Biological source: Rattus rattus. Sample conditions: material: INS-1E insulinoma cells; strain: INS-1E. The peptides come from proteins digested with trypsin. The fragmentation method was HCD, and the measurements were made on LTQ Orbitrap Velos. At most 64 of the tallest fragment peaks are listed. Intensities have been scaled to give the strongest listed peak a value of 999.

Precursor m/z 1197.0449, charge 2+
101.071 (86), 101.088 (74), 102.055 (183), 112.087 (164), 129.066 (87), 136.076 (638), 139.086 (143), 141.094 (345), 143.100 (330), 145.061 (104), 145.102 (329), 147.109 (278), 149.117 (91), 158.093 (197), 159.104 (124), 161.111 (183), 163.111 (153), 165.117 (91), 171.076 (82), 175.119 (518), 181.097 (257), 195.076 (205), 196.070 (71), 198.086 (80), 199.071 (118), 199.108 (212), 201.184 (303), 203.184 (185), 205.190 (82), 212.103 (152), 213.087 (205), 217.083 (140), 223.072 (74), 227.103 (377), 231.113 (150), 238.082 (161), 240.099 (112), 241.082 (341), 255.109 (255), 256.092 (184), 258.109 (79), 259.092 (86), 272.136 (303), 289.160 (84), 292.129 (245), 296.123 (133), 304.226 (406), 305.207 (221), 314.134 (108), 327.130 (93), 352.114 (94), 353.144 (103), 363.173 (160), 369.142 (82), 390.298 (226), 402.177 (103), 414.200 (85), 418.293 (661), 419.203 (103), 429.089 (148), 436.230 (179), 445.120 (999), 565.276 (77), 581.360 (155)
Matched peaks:
mz,ion
175.119,y1
289.160,y2
436.230,y3
565.276,y4
418.293,b1
581.360,b2
158.093,y1-NH3
272.136,y2-NH3
419.203,y3-NH3
390.298,a1
296.123,int. PES-H2O
314.134,int. PES
101.071,imm. Q
102.055,imm. E
112.087,imm. R-NH3
136.076,imm. Y
305.207,intact tag
Top hit: [iTRAQ8plex]-IYQEEEM[Oxidation]PESGAGSEFNR 90%
PTMs: an iTRAQ 8-plex tag on the N-terminus and oxidation on M7
Elemental formula: C94[13C]7H153N26[15N]O38S
Theoretical neutral mass: 2392.0796 Da
Share of listed intensity explained: 32%
Bonds covered: 6 of 17
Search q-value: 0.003
Source protein: General transcription factor IIF subunit 1 (Gtf2f1, Q6AY96)
Protein positions: 56-73
Residues whose order the peaks leave open: Q3-S14